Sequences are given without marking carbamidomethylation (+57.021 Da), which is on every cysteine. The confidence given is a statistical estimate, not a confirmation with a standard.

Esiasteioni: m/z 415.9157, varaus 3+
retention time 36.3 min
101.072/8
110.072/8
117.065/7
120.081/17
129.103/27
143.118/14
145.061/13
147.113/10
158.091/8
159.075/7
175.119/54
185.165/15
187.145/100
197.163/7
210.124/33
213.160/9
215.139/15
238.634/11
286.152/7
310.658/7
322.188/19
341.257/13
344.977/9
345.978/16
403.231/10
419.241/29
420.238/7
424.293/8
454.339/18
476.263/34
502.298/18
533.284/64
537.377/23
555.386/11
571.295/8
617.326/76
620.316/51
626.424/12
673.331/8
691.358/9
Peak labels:
  117.065 int. SG-28
  120.081 imm. F
  145.061 int. SG
  158.091 y1-17
  159.075 int. AS
  175.119 y1
  185.165 int. LV-28
  187.145 int. LT-28
  210.124 y3(2+)
  213.160 int. LV
  215.139 int. LT
  238.634 y4(2+)
  310.658 y6(2+)
  322.188 y2
  341.257 b3
  419.241 y3
  454.339 b4
  476.263 y4
  533.284 y5
  537.377 b5-18
  555.386 b5
  620.316 y6
  626.424 b6
  691.358 y7
What it could be:
1) KLVLTASGGPFR - high, 99%
PTMs: none | Calculated mass: 1244.7241 Da | Matched intensity: 71% | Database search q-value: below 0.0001 | From protein: 1-deoxy-D-xylulose 5-phosphate reductoisomerase (dxr, Q0RDR0) | Position in protein: 141-152 | Residues whose order the peaks leave open: K1-V3

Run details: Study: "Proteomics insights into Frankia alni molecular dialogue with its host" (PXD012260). Organism(s): Frankia alni ACN14a. Sample details: strain: ACN14a. For digestion, trypsin was used. The spectra were recorded on Q Exactive.